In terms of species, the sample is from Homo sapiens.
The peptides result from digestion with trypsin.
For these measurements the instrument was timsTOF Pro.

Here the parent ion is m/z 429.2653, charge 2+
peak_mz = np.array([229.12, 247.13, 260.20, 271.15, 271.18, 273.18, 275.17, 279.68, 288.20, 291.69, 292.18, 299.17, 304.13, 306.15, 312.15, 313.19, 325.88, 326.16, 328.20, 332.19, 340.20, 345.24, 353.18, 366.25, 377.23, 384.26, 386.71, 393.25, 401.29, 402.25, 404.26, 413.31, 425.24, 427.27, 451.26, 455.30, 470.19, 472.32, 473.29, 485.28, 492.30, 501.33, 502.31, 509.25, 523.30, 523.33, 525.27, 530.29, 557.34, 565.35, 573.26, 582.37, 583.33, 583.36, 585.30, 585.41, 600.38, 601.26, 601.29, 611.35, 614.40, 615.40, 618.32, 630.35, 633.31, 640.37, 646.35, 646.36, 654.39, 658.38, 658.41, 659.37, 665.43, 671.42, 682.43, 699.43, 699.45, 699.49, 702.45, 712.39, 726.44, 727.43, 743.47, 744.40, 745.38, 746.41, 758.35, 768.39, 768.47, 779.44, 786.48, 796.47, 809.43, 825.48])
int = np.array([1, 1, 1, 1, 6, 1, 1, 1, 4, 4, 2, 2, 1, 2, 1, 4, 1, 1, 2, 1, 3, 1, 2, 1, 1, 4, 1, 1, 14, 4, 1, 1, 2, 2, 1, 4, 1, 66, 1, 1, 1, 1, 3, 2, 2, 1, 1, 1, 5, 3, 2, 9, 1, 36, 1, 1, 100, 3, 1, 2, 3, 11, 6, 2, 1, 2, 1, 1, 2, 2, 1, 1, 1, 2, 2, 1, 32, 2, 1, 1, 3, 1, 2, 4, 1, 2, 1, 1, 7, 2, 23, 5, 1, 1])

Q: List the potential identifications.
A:
1. ASVQALLR	0.99

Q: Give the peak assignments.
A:
y2	288.20
y3	401.29
y4	472.32
y5	600.38
y6	699.45
y7	786.48
y2-NH3	271.18
y3-NH3	384.26
y4-NH3	455.30
y5-NH3	583.36
y5-NH3^2	292.18
y6-NH3	682.43
y7-H2O	768.47
VQA internal	299.17
QAL internal	313.19